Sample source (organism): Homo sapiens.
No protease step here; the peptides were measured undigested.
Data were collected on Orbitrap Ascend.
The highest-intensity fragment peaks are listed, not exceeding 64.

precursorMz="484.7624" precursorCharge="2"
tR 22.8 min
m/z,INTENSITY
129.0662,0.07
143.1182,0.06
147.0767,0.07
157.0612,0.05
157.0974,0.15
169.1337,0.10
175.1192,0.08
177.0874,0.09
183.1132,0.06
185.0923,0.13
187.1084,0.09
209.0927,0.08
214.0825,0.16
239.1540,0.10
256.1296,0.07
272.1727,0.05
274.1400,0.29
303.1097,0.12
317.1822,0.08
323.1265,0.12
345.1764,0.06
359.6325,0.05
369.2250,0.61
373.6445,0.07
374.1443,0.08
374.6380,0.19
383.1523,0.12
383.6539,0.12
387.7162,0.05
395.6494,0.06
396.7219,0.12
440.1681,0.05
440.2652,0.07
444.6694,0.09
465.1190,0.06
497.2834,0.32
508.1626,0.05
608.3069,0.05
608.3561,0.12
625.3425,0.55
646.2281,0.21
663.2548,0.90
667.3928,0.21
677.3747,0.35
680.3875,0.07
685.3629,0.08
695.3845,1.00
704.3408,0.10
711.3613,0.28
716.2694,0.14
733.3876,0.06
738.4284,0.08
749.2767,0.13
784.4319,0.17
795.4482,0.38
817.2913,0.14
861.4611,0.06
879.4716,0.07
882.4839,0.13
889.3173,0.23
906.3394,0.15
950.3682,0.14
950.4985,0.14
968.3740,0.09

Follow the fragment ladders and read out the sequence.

The neutral mass of the precursor (m/z 484.7624, 2+) is 967.510 Da.

y ions read from the C-terminal end; the starting point is water plus a proton (19.018):
y2 177.0874: +158.0696 = a gap consistent with A + S, or G + T
y3 274.1400: +97.0526 = P
y(n) 685.3629: +411.2229 = residues left unassigned
y(n) 784.4319: +99.0690 = V
What is left from the last y ion to MH+: 184.09 = a gap consistent with P + S

The b ladder begins at 1.007 (a proton) and is read from the N-terminus:
b2 185.0923: +184.0850 = a gap consistent with P + S
b4 440.2652: +255.1729 = a gap consistent with R + V
b6 608.3561: +168.0909 = a gap consistent with A + P
b7 695.3845: +87.0284 = S
b9 879.4716: +184.0871 = a gap consistent with P + S
From the end of the b ladder to the whole peptide (MH+, less water): 71.04 = A

Across the two ladders, b 440.2652 to the complement of y 685.3629: 156.10 = R
Across the two ladders, b 879.4716 to the complement of y 177.0874: 87.03 = S

The steps fix [gap 184.0850]VR[gap 168.0909]SPSA, where a mass stands for residues that they leave open.

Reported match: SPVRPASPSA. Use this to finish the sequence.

SP accounts for the 184.0850 gap (calc. 184.085).
PA accounts for the 168.0909 gap (calc. 168.090).
The peptide's calculated mass is 967.509 Da.

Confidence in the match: 99%
Interpreted peaks:
177.0874,y2
274.1400,y3
685.3629,y7
784.4319,y8
185.0923,b2
440.2652,b4
608.3561,b6
695.3845,b7
396.7219,b8^2
879.4716,b9
256.1296,y3-H2O
677.3747,b7-H2O
387.7162,b8-H2O^2
861.4611,b9-H2O
157.0974,a2
667.3928,a7
Likely also present: SSGLQQPPR/2 at m/z 485.26, with y1 175.1192, y2 272.1727, b4 345.1764, y3 369.2250, y4 497.2834, y5 625.3425, y6 738.4284, y7 795.4482, y8 882.4839